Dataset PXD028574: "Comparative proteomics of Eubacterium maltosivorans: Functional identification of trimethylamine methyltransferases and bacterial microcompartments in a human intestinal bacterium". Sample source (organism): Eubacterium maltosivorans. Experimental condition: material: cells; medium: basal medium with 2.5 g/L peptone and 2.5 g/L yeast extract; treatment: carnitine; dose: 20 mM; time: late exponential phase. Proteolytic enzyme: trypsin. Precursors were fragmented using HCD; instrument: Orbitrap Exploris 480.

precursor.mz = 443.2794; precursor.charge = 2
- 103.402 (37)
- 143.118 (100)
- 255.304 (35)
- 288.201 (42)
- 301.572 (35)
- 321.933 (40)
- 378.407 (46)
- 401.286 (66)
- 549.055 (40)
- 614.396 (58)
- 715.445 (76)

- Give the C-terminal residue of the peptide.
  R, arginine.

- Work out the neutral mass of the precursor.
  Using (m/z − 1.00728) × 2, the mass is 884.544 Da.

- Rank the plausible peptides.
  GLTNVLLR (prob. 0.99)

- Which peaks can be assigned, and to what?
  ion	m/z
a2	143.12
y2	288.20
y3	401.29
y5	614.40
y6	715.45